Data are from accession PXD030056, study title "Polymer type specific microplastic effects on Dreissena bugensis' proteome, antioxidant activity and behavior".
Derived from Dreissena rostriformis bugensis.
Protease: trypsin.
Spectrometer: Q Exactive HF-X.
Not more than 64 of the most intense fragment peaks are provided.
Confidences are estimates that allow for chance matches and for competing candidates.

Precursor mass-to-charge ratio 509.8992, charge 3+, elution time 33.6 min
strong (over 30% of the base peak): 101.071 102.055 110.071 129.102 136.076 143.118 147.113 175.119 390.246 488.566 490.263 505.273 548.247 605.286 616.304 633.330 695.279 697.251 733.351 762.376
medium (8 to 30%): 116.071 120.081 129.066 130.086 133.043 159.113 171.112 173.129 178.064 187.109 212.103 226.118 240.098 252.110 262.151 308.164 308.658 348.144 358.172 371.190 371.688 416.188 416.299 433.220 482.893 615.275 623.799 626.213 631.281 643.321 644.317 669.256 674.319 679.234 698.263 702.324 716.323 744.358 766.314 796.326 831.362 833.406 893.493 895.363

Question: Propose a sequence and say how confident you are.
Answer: RFEDM[+15.9949]AEQDKSR
Chance of being right: 0.99

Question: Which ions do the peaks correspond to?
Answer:
- 101.07: Imm-Q
- 102.06: Imm-E
- 120.08: Imm-F
- 175.12: y1
- 262.15: y2
- 308.16: y5-H2O²⁺
- 308.66: y5-NH3²⁺
- 348.14: b5²⁺
- 390.25: y3
- 416.19: b3-NH3
- 433.22: b3
- 488.57: parent-CH4SO³⁺
- 505.27: y4
- 548.25: b4
- 616.30: y5-NH3
- 631.28: b5-CH4SO
- 633.33: y5
- 695.28: b5
- 702.32: b6-CH4SO
- 744.36: y6-H2O
- 762.38: y6
- 766.31: b6
- 831.36: b7-CH4SO
- 833.41: y7
- 895.36: b7